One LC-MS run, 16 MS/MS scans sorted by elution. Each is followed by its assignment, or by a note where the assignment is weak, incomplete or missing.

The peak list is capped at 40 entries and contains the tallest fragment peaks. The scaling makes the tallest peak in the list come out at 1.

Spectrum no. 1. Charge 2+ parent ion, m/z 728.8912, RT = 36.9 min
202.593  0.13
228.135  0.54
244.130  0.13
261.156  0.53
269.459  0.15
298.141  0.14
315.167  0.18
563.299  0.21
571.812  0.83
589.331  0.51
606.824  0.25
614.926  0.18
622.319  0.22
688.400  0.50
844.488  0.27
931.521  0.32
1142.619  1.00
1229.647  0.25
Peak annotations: y2 +NK = 261.156, y5 +NTL = 589.331, y6 +V = 688.400, y7 +K[Formyl] = 844.488, y8 +S = 931.521, y10 +PN = 1142.619, y10++ = 571.812, y11 +S = 1229.647, b2 +IN = 228.135, b3 +S = 315.167, y2-NH3 = 244.130, y10-NH3++ = 563.299, b3-NH3 = 298.141
Best candidate: INSPNSK[Formyl]VNTLNK
Reliability: 0.90
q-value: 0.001; Neutral mass: 1455.768 Da

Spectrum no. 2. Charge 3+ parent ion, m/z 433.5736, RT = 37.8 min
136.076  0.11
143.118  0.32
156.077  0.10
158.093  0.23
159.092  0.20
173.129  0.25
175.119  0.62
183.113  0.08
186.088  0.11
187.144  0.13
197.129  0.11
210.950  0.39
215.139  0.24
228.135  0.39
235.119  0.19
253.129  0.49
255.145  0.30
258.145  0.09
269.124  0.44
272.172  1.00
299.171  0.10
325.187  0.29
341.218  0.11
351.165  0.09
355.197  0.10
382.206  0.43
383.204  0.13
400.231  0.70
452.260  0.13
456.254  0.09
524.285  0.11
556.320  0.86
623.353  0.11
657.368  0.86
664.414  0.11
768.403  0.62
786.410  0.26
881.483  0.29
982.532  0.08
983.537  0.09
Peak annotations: y1 +R = 175.119, y2 +P = 272.172, y3 +Q = 400.231, y4 +K[Formyl] = 556.320, y5 +T = 657.368, y6 +E = 786.410, b2 +IN = 228.135, b3 +A = 299.171, y1-NH3 = 158.093, y2-NH3 = 255.145, y3-NH3 = 383.204, y6-H2O = 768.403, y8-H2O = 982.532, b4-H2O = 382.206, int NA = 186.088, int TL-CO = 187.144, int TL-H2O = 197.129, int TL = 215.139, int TK[Formyl] = 258.145, y8-H2O M+1 = 983.537
Best candidate: INATLETK[Formyl]QPR
Reliability: 0.90
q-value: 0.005; Neutral mass: 1297.699 Da

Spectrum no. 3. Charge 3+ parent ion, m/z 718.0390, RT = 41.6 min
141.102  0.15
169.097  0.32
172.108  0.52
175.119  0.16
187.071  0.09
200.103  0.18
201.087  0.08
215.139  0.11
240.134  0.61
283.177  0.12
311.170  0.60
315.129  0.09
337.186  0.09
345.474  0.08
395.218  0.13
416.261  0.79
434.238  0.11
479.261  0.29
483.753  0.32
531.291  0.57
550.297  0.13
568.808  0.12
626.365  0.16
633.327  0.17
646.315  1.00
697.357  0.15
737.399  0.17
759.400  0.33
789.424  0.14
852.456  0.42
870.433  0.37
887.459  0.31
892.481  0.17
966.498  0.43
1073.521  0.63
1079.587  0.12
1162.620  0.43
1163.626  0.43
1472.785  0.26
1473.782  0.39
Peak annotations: y1 +R = 175.119, y3 +LQ = 416.261, y4 +N[Deamidated] = 531.291, y5 +D = 646.315, y6 +I = 759.400, y7 +Q = 887.459, y9 +GE = 1073.521, b9 = 966.498, b9++ = 483.753, b10 +L = 1079.587, b11++ +G = 568.808, b12++ +E = 633.327, b13++ +Q = 697.357, y7-NH3 = 870.433, int AD = 187.071, int AE = 201.087, int GEQ = 315.129
Best candidate: KKHADSVAELGEQIDN[Deamidated]LQR
Reliability: 0.98
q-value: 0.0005; Neutral mass: 2151.095 Da

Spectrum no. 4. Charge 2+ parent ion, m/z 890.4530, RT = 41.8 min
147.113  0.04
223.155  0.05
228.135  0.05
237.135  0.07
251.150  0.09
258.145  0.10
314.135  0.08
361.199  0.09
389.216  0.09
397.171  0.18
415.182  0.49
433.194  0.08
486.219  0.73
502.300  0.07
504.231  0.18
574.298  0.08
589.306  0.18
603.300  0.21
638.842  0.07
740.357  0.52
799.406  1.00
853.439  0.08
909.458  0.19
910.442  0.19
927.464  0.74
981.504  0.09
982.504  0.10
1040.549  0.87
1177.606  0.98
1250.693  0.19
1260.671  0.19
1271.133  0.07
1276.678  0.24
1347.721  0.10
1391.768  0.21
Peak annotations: y7 = 799.406, y8 +Q = 927.464, y9 +I = 1040.549, y10 +H = 1177.606, y10++ = 589.306, y11 +V = 1276.678, y11++ = 638.842, y12 +A = 1347.721, b4 = 433.194, b5 +A = 504.231, b6 +V = 603.300, b7 +H = 740.357, b8 +I = 853.439, b9 +Q = 981.504, y8-H2O = 909.458, y8-NH3 = 910.442, b3-H2O = 314.135, b4-H2O = 415.182, b5-H2O = 486.219, int HI-CO = 223.155, int VH = 237.135, int HI = 251.150, b9 M+1 = 982.504
Best candidate: [Formyl]-TTTTAVHIQPAQEQAR
Reliability: 0.35
Alternative assignments: anything else (confidence 0.65)
Neutral mass: 1778.891 Da

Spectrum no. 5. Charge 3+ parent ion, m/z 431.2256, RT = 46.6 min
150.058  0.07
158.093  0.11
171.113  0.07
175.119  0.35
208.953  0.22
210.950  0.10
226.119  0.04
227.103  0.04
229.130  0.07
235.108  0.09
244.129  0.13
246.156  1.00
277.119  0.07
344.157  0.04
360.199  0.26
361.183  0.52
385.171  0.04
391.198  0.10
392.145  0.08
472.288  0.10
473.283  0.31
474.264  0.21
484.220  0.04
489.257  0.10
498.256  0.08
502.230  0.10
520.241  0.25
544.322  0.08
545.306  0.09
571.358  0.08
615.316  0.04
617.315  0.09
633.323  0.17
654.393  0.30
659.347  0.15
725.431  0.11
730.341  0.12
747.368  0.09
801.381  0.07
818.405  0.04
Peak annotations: y1 +R = 175.119, y2 +A = 246.156, y3 +N[Deamidated] = 361.183, y4 +L = 474.264, y5 +A = 545.306, y6 +N = 659.347, b2 +KD = 244.129, b3 +F = 391.198, b4 +E = 520.241, b5 +L = 633.323, b6 +N = 747.368, b7 +A = 818.405, y1-NH3 = 158.093, y2-NH3 = 229.130, y3-NH3 = 344.157, b2-H2O = 226.119, b2-NH3 = 227.103, b4-H2O = 502.230, b5-H2O = 615.316, b6-NH3 = 730.341, b7-NH3 = 801.381, int FE = 277.119, int DFE = 392.145
Best candidate: KDFELNALN[Deamidated]AR
Reliability: 0.99
Neutral mass: 1290.655 Da

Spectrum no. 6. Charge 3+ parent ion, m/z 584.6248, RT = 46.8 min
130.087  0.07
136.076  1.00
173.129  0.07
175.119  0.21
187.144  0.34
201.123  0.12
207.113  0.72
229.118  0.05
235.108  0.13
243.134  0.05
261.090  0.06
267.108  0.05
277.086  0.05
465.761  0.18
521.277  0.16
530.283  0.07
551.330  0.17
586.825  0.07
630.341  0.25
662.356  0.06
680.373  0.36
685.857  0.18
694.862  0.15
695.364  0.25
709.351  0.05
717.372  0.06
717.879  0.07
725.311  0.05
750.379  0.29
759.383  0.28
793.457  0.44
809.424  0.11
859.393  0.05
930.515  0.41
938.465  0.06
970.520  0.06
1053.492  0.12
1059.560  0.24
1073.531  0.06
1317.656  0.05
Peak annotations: y1 +R = 175.119, y4 +TFK = 551.330, y5 +E = 680.373, y6 +L = 793.457, y7 +H = 930.515, y7++ = 465.761, y8 +E = 1059.560, y8++ = 530.283, y9++ +L = 586.825, y10++ +S = 630.341, y11++ +E = 694.862, y12++ +E = 759.383, b2 +AY = 235.108, y5-H2O = 662.356, y8-H2O++ = 521.277, y11-H2O++ = 685.857, y12-H2O++ = 750.379, a2 = 207.113, int SL-CO = 173.129, int SL = 201.123, int LE = 243.134, int EH = 267.108, imm. Y = 136.076
Best candidate: AYEESLEHLETFKR
Reliability: 0.99
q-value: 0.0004; Neutral mass: 1750.853 Da

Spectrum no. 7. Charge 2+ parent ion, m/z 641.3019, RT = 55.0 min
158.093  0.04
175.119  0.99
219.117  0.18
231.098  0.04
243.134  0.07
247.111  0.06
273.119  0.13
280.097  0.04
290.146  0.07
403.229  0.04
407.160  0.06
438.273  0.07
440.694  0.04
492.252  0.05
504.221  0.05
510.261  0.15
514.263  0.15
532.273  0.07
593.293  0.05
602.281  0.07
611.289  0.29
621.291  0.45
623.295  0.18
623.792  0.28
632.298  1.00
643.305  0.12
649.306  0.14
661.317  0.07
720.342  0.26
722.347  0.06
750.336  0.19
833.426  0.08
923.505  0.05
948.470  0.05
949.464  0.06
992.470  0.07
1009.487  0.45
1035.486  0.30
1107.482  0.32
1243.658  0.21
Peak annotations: no assignments
Best candidate: no confident match
Neutral mass: 1280.589 Da

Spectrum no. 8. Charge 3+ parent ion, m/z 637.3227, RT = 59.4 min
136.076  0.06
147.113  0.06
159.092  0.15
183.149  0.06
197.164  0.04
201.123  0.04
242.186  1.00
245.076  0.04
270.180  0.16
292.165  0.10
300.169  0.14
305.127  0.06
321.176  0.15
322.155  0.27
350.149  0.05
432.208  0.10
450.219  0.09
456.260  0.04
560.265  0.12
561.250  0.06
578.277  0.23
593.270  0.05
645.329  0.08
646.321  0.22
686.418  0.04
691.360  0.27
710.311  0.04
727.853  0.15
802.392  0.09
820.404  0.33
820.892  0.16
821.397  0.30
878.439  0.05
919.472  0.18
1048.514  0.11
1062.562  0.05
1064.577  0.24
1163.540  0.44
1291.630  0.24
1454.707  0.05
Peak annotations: y1 +K = 147.113, y3 +SS = 321.176, y4 +E = 450.219, y5 +Q = 578.277, y6 +I = 691.360, y7 +E = 820.404, y8 +V = 919.472, y9 +E = 1048.514, y10 +D = 1163.540, y11 +K = 1291.630, y11++ = 646.321, y12 +Y = 1454.707, y12++ = 727.853, y13++ +W = 820.892, b2 +[Carbamidomethyl]-VL = 270.180, b3 +W = 456.260, y4-H2O = 432.208, y5-H2O = 560.265, y5-NH3 = 561.250, y7-H2O = 802.392, a2 = 242.186, int DE = 245.076, int YK = 292.165, int LW = 300.169, int WY-CO = 322.155, int WY = 350.149, int WYKD = 593.270, imm. Y = 136.076, imm. W = 159.092, y13++ M+1 = 821.397
Best candidate: [Carbamidomethyl]-VLWYKDEVEIQESSK
Reliability: 0.70
Alternative assignments: anything else (confidence 0.30)
Neutral mass: 1908.946 Da

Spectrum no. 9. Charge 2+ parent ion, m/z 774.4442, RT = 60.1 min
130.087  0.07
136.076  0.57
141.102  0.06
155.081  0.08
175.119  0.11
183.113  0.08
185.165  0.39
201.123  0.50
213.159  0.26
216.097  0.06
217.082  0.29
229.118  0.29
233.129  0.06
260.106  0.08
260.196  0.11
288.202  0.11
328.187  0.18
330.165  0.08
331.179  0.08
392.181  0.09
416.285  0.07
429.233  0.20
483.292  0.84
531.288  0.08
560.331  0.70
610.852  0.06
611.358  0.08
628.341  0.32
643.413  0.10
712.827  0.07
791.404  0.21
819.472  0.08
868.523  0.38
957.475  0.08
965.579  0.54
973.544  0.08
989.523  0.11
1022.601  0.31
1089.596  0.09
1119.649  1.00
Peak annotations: y2 +IK = 260.196, y3 +K[Formyl] = 416.285, y5 +NL = 643.413, y7 +PQ = 868.523, y8 +P = 965.579, y8++ = 483.292, y9 +G = 1022.601, y10 +P = 1119.649, y10++ = 560.331, y11++ +T = 610.852, b2 +VL = 213.159, b3 +D = 328.187, b4 +T = 429.233, y1-NH3 = 130.087, a2 = 185.165, int PG = 155.081, int LD-CO = 201.123, int DT = 217.082, int LD = 229.118, int LDT = 330.165, y11++ M+1 = 611.358
Best candidate: VLDTPGPPQNLK[Formyl]IK
Reliability: 0.90
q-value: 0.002; Neutral mass: 1546.874 Da

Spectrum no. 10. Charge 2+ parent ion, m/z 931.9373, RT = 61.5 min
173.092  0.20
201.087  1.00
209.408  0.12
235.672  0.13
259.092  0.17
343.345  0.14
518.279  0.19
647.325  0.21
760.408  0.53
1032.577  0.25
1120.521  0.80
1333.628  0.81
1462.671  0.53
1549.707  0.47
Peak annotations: y4 = 518.279, y5 +E = 647.325, y6 +L = 760.408, y9 +C[Carbamidomethyl]AE = 1120.521, y11 +GK[Formyl] = 1333.628, y12 +E = 1462.671, y13 +S = 1549.707, b2 +AE = 201.087, a2 = 173.092, int EE = 259.092
Best candidate: AELSEGK[Formyl]C[Carbamidomethyl]AELEEELK
Reliability: 0.90
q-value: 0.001; Neutral mass: 1861.860 Da

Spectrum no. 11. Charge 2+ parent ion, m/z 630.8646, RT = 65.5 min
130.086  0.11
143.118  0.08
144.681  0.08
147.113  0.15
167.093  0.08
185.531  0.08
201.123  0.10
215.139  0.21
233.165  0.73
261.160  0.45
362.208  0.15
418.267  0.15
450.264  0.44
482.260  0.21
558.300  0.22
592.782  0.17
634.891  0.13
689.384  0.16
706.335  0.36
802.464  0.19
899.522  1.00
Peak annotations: y1 +K = 147.113, y4 +VTA = 418.267, y6 +K[Formyl]D = 689.384, y7 +L = 802.464, y8 +P = 899.522, y8++ = 450.264, b2 +FL = 261.160, b3 +T = 362.208, y1-NH3 = 130.086, y2-NH3 = 201.123, a2 = 233.165, int LT = 215.139, int PLK[Formyl]D = 482.260
Best candidate: FLTPLK[Formyl]DVTAK
Reliability: 0.90
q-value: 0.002; Neutral mass: 1259.715 Da

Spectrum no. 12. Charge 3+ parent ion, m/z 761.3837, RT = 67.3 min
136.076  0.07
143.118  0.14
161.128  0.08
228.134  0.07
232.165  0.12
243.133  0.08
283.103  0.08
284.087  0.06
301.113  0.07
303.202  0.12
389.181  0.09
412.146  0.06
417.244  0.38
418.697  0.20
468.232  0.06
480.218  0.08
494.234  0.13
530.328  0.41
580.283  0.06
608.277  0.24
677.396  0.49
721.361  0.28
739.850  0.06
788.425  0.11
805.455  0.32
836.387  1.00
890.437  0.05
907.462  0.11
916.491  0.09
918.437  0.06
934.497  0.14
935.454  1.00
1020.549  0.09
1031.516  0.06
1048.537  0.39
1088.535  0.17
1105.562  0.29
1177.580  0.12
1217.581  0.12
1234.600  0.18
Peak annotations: y9 = 1105.562, y10 +E = 1234.600, b8 = 935.454, b8++ = 468.232, b9 +L = 1048.537, b10 +E = 1177.580, y9-NH3 = 1088.535, b8-NH3 = 918.437, b9-NH3 = 1031.516, a8 = 907.462, a9 = 1020.549, imm. Y = 136.076
Best candidate: GRLN[Deamidated]YKSDLEDITDLIEMR
Reliability: 0.35
Alternative assignments: anything else (confidence 0.65)
Neutral mass: 2281.129 Da

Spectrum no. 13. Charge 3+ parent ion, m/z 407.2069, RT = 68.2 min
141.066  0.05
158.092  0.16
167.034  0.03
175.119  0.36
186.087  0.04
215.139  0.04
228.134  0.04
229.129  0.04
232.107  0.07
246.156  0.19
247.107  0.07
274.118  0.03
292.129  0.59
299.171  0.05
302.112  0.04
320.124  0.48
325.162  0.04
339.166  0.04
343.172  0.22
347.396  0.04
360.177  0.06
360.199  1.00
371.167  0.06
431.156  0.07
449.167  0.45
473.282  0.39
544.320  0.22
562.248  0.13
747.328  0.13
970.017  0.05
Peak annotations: y1 +R = 175.119, y2 +A = 246.156, y3 +N = 360.199, y4 +L = 473.282, y5 +A = 544.320, b2 +[Carbamidomethyl]-DF = 320.124, b3 +E = 449.167, b4 +L = 562.248, b6 +NA = 747.328, y1-NH3 = 158.092, y2-NH3 = 229.129, y3-NH3 = 343.172, b2-H2O = 302.112, b3-H2O = 431.156, a2 = 292.129, int NA = 186.087, int LN = 228.134, int LNA = 299.171
Best candidate: [Carbamidomethyl]-DFELNALNAR
Reliability: 0.70
Alternative assignments: anything else (confidence 0.30)
Neutral mass: 1218.599 Da

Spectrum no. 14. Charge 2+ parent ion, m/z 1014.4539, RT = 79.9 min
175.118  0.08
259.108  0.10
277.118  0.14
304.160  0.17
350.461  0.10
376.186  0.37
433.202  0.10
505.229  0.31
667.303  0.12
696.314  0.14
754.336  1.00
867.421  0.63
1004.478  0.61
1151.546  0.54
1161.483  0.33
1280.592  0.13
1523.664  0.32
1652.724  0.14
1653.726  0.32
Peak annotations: y1 +R = 175.118, y2 +E = 304.160, y3 +E = 433.202, y5 +SF = 667.303, y6 +S = 754.336, y7 +I = 867.421, y8 +H = 1004.478, y9 +F = 1151.546, y10 +E = 1280.592, y12 +DQ = 1523.664, y13 +E = 1652.724, b2 +[Formyl]-TF = 277.118, b3 +V = 376.186, b4 +E = 505.229, b9 = 1161.483, y11-NH3++ = 696.314, b2-H2O = 259.108
Best candidate: [Formyl]-TFVEDQEFHISSFEER
Reliability: 0.90
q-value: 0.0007; Neutral mass: 2026.893 Da

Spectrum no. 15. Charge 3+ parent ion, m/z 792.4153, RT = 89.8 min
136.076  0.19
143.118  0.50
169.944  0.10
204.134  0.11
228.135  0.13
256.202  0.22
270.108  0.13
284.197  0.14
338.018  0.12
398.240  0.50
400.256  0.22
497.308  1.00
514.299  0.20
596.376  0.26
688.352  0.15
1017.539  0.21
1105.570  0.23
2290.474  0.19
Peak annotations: y2 +GK = 204.134, y4 +PV = 400.256, y5 +N = 514.299, y9 = 1017.539, b2 +[Carbamidomethyl]-II = 284.197, b3 +N = 398.240, b4 +V = 497.308, b5 +V = 596.376, a1 = 143.118, a2 = 256.202, int IN = 228.135, int PGD = 270.108, imm. Y = 136.076
Best candidate: [Carbamidomethyl]-IINVVPGDSGVYSFEVQNPVGK
Reliability: 0.40
Alternative assignments: anything else (confidence 0.60)
Neutral mass: 2374.224 Da

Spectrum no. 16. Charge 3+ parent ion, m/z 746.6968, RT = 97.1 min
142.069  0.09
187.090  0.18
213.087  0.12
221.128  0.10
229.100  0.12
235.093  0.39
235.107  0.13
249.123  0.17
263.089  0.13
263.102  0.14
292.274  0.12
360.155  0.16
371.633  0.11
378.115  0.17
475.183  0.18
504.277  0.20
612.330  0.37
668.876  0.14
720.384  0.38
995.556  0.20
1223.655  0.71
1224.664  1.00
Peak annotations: y4 = 504.277, y8 = 995.556, y10 +PM = 1223.655, y10++ = 612.330, y11++ +L = 668.876, b2 +MM = 263.089, b3 +D = 378.115, a2 = 235.093, int TF-CO = 221.128, int PM = 229.100, int DF-CO = 235.107, int TF = 249.123, int DF = 263.102, int PMLQHI = 720.384, y10 M+1 = 1224.664
Best candidate: MMDFETFLPMLQHISK[Formyl]NK
Reliability: 0.35
Alternative assignments: anything else (confidence 0.65)
Neutral mass: 2237.069 Da

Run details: Sample species: Mus musculus. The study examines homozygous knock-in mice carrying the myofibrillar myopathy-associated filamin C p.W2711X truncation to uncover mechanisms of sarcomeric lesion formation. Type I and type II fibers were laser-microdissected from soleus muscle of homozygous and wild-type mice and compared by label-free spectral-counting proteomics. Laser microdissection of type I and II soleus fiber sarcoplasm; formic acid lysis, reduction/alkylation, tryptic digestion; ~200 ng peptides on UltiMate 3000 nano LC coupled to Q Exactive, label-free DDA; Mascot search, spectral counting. Recorded for this sample: material: soleus muscle fiber sarcoplasm, laser-microdissected; extract: tryptic digest. The digesting enzyme was trypsin. The data come from Q Exactive.